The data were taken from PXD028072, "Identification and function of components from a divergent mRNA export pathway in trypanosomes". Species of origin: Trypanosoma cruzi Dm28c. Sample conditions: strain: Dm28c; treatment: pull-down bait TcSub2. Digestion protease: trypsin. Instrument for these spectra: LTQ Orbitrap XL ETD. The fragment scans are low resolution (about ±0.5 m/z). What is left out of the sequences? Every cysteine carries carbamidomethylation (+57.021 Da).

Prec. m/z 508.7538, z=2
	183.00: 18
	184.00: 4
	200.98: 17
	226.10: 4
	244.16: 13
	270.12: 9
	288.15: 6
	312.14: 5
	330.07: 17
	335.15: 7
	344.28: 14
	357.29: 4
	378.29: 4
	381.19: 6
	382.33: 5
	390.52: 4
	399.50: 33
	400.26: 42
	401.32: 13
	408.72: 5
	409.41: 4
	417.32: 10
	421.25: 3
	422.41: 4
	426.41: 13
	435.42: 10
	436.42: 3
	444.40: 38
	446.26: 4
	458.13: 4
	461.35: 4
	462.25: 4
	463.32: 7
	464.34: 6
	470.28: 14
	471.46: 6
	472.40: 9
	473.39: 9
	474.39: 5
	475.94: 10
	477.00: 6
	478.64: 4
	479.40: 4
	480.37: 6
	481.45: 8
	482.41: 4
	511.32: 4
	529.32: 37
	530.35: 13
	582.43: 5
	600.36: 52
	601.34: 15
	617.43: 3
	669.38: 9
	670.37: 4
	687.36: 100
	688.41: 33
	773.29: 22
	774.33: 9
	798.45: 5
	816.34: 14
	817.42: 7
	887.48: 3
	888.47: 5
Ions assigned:
ion	m/z
b2-H2O+	183.00
b2+	200.98
y2-H2O+	226.10
y2+	244.16
b3-H2O+	312.14
b3+	330.07
y6++	344.28
y3+	400.26
y3+ isotope	401.32
y7++	408.72
y8++	444.40
y4-H2O+	511.32
y4+	529.32
y4+ isotope	530.35
y5+	600.36
y5+ isotope	601.34
y6-H2O+	669.38
y6+	687.36
y6+ isotope	688.41
b7+	773.29
b7+ isotope	774.33
y7-H2O+	798.45
y7+	816.34
y7+ isotope	817.42
y8+	887.48
Best hit: [Acetyl]-SAESAERPK, very high
PTMs: acetylation on the N-terminus
Bonds covered: 7 of 8
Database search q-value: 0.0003
Measured neutral mass: 1015.493 Da
Residues whose order the peaks leave open: P8-K9